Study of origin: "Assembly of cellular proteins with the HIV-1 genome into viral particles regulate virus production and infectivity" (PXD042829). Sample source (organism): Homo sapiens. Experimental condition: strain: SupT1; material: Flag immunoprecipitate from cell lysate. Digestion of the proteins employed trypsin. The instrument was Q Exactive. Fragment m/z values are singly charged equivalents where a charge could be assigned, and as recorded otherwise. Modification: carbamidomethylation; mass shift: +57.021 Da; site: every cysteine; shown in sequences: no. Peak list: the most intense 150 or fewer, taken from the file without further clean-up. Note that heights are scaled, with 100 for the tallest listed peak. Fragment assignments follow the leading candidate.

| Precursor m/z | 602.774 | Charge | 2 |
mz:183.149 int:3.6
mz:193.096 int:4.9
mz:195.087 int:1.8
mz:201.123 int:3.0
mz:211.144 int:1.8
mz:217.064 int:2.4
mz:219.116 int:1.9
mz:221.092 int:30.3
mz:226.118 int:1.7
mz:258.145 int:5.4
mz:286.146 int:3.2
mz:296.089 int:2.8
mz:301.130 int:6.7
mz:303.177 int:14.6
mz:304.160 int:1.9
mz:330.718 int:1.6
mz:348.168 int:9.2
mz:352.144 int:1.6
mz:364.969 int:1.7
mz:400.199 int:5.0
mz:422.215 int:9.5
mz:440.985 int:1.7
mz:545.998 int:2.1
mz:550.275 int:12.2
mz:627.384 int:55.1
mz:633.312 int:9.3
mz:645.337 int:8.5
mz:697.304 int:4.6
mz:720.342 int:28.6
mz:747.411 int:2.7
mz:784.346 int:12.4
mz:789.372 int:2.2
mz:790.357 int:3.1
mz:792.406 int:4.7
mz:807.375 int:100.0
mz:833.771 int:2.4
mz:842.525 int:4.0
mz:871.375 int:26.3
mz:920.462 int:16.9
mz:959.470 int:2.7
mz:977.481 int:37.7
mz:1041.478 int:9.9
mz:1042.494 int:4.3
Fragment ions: 422.215 -> y3 | 550.275 -> y4 | 697.304 -> y5 | 784.346 -> y6 | 871.375 -> y7 | 1041.478 -> y9 | 221.092 -> b2 | 348.168 -> y2-NH3 | 633.312 -> y5-CH4SO | 720.342 -> y6-CH4SO | 807.375 -> y7-CH4SO | 920.462 -> y8-CH4SO | 977.481 -> y9-CH4SO | 193.096 -> a2 | 258.145 -> int GLS
Likeliest peptide: YGLSSM(ox)QGW(kyn)R (0.85)
PTMs: oxidation on M6 and oxidation to kynurenine on W9 | Theoretical neutral mass: 1203.5343 Da | Matched intensity: 68% | Cleavages seen: 7 of 9 | Observed mass: 1203.533 Da | Stretches of unproven order: G8-R10